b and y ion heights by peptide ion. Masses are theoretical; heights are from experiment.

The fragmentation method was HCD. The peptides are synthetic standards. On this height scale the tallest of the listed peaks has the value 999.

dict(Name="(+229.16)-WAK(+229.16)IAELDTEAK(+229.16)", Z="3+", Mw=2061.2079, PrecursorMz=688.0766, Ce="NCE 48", data=[(376.276, 859, "y1"), (416.250, 999, "b1"), (422.776, 659, "b3²⁺"), (447.313, 769, "y2"), (479.318, 280, "b4²⁺"), (487.287, 649, "b2"), (514.836, 200, "b5²⁺"), (576.355, 160, "y3"), (579.358, 200, "b6²⁺"), (635.900, 30, "b7²⁺"), (677.403, 320, "y4"), (693.413, 200, "b8²⁺"), (792.430, 120, "y5"), (844.545, 150, "b3"), (905.514, 80, "y6"), (957.629, 50, "b4"), (1028.666, 30, "b5"), (1034.557, 30, "y7"), (1105.594, 60, "y8"), (1157.708, 20, "b6"), (1218.678, 30, "y9")])

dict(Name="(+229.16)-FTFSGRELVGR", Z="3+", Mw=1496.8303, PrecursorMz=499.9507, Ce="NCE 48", data=[(175.119, 999, "y1"), (232.140, 470, "y2"), (331.209, 410, "y3"), (365.222, 30, "y6²⁺"), (377.239, 729, "b1"), (393.733, 50, "y7²⁺"), (437.249, 50, "y8²⁺"), (444.293, 440, "y4"), (463.258, 240, "b6²⁺"), (478.286, 739, "b2"), (510.783, 50, "y9²⁺"), (527.780, 160, "b7²⁺"), (561.307, 70, "y10²⁺"), (573.336, 260, "y5"), (584.322, 40, "b8²⁺"), (625.355, 170, "b3"), (633.856, 10, "b9²⁺"), (662.367, 40, "b10²⁺"), (712.387, 110, "b4"), (873.490, 20, "y8")])

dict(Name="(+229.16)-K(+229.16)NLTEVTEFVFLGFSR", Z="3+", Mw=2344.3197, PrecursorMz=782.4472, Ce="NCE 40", data=[(175.119, 200, "y1"), (262.151, 40, "y2"), (294.218, 70, "b1²⁺"), (351.239, 270, "b2²⁺"), (407.781, 240, "b3²⁺"), (409.219, 40, "y3"), (458.305, 340, "b4²⁺"), (466.241, 200, "y4"), (522.826, 999, "b5²⁺"), (572.361, 320, "b6²⁺"), (579.325, 160, "y5"), (587.428, 60, "b1"), (622.884, 290, "b7²⁺"), (687.406, 639, "b8²⁺"), (701.471, 60, "b2"), (726.393, 340, "y6"), (760.940, 270, "b9²⁺"), (810.474, 90, "b10²⁺"), (814.555, 50, "b3"), (825.462, 230, "y7"), (884.008, 20, "b11²⁺"), (915.603, 50, "b4"), (972.530, 300, "y8"), (1044.645, 130, "b5"), (1086.111, 30, "b15²⁺"), (1101.573, 180, "y9"), (1143.714, 50, "b6"), (1202.620, 310, "y10"), (1244.761, 20, "b7"), (1301.689, 120, "y11"), (1373.804, 30, "b8"), (1430.731, 80, "y12"), (1520.872, 10, "b9"), (1531.779, 70, "y13"), (1644.863, 20, "y14"), (1758.906, 20, "y15")])

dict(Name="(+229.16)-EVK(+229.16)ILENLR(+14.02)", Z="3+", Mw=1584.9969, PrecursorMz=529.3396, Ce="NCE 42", data=[(189.135, 999, "y1"), (302.219, 80, "y2"), (359.213, 460, "b1"), (408.273, 490, "b3²⁺"), (416.262, 310, "y3"), (458.281, 190, "b2"), (464.815, 500, "b4²⁺"), (521.357, 440, "b5²⁺"), (545.304, 150, "y4"), (564.869, 130, "y7²⁺"), (585.879, 609, "b6²⁺"), (614.403, 240, "y8²⁺"), (642.900, 599, "b7²⁺"), (658.388, 270, "y5"), (699.442, 120, "b8²⁺"), (771.472, 220, "y6")])

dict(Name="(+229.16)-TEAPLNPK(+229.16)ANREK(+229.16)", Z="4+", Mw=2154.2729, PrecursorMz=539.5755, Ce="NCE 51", data=[(331.218, 170, "b1"), (376.276, 270, "y1"), (423.753, 20, "y5²⁺"), (434.275, 20, "y7³⁺"), (460.260, 819, "b2"), (472.289, 40, "y8³⁺"), (505.318, 110, "y2"), (531.298, 999, "b3"), (542.335, 20, "y10³⁺"), (628.350, 80, "b4"), (650.909, 80, "y7²⁺"), (707.930, 50, "y8²⁺"), (741.434, 110, "b5"), (764.472, 20, "y9²⁺"), (812.999, 30, "y10²⁺"), (846.500, 40, "y5"), (855.477, 90, "b6")])

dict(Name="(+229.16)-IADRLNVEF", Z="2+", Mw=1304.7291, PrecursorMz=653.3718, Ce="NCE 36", data=[(166.086, 120, "y1"), (295.129, 40, "y2"), (343.213, 200, "b4²⁺"), (343.254, 240, "b1"), (394.197, 20, "y3"), (399.755, 40, "b5²⁺"), (414.291, 120, "b2"), (456.777, 340, "b6²⁺"), (506.311, 180, "b7²⁺"), (529.318, 529, "b3"), (570.832, 999, "b8²⁺"), (685.419, 50, "b4"), (777.425, 579, "y6"), (892.452, 90, "y7"), (912.546, 80, "b6"), (963.489, 539, "y8"), (1011.615, 40, "b7"), (1140.657, 50, "b8")])

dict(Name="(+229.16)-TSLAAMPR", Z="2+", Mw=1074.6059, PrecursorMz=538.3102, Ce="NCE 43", data=[(175.119, 343, "y1"), (272.172, 427, "y2"), (331.218, 198, "b1"), (373.205, 31, "y7²⁺"), (403.212, 83, "y3"), (418.250, 260, "b2"), (474.249, 114, "y4"), (531.334, 448, "b3"), (545.286, 135, "y5"), (602.371, 999, "b4"), (658.370, 73, "y6"), (673.408, 843, "b5"), (745.403, 146, "y7"), (804.449, 104, "b6")])

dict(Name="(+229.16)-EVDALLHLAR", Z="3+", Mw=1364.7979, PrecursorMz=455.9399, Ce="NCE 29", data=[(175.119, 100, "y1"), (246.156, 130, "y2"), (248.653, 629, "y4²⁺"), (305.195, 240, "y5²⁺"), (359.240, 460, "y3"), (361.737, 50, "y6²⁺"), (397.256, 180, "y7²⁺"), (458.281, 50, "b2"), (496.299, 999, "y4"), (504.290, 120, "b7²⁺"), (560.832, 20, "b8²⁺"), (573.308, 529, "b3"), (596.350, 10, "b9²⁺"), (609.383, 460, "y5"), (644.345, 909, "b4"), (722.467, 50, "y6"), (757.429, 759, "b5"), (793.504, 20, "y7"), (870.513, 290, "b6"), (908.531, 10, "y8"), (1007.600, 10, "y9")])

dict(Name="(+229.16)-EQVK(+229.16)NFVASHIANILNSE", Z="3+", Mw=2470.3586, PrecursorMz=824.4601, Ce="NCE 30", data=[(235.092, 333, "y2"), (349.135, 333, "y3"), (462.219, 200, "y4"), (472.302, 67, "b4²⁺"), (529.324, 67, "b5²⁺"), (575.304, 67, "y5"), (602.858, 200, "b6²⁺"), (652.392, 400, "b7²⁺"), (687.911, 400, "b8²⁺"), (731.427, 732, "b9²⁺"), (799.956, 999, "b10²⁺"), (856.498, 466, "b11²⁺"), (892.017, 400, "b12²⁺"), (949.038, 533, "b13²⁺"), (1005.580, 333, "b14²⁺"), (1062.123, 200, "b15²⁺")])

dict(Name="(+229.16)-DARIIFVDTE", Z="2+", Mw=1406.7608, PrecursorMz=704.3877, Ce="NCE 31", data=[(148.060, 40, "y1"), (249.108, 70, "y2"), (345.197, 120, "b1"), (364.135, 20, "y3"), (399.755, 40, "b5²⁺"), (463.203, 10, "y4"), (473.290, 80, "b6²⁺"), (522.824, 120, "b7²⁺"), (572.335, 10, "b3"), (580.337, 999, "b8²⁺"), (630.861, 150, "b9²⁺"), (798.503, 20, "b5"), (945.572, 10, "b6"), (1044.640, 20, "b7"), (1063.578, 50, "y9"), (1159.667, 20, "b8")])

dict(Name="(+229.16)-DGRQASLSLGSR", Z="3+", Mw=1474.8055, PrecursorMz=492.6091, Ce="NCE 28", data=[(175.119, 143, "y1"), (279.664, 285, "b3²⁺"), (345.197, 428, "b1"), (519.289, 285, "y5"), (522.785, 143, "b8²⁺"), (566.315, 999, "y11²⁺"), (579.327, 143, "b9²⁺"), (607.838, 285, "b10²⁺"), (651.354, 285, "b11²⁺")])

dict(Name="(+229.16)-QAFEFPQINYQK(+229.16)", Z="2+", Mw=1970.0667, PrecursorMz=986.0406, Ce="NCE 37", data=[(358.229, 649, "b1"), (376.276, 460, "y1"), (429.266, 529, "b2"), (504.334, 280, "y2"), (560.322, 30, "y7²⁺"), (576.334, 410, "b3"), (667.398, 260, "y3"), (705.377, 999, "b4"), (781.441, 410, "y4"), (807.430, 20, "y11²⁺"), (852.445, 579, "b5"), (894.525, 180, "y5"), (949.498, 50, "b6"), (1022.583, 50, "y6"), (1077.557, 180, "b7"), (1119.636, 539, "y7"), (1190.641, 60, "b8"), (1266.704, 130, "y8"), (1304.684, 50, "b9"), (1395.747, 50, "y9"), (1467.747, 30, "b10"), (1542.815, 40, "y10"), (1595.806, 10, "b11"), (1613.853, 50, "y11")])

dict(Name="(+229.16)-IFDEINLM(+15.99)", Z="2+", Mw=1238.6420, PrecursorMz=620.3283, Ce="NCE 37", data=[(166.053, 420, "y1"), (279.137, 190, "y2"), (343.254, 130, "b1"), (393.180, 10, "y3"), (490.323, 80, "b2"), (605.350, 480, "b3"), (734.392, 999, "b4"), (847.476, 360, "b5"), (961.519, 480, "b6"), (1074.603, 30, "b7")])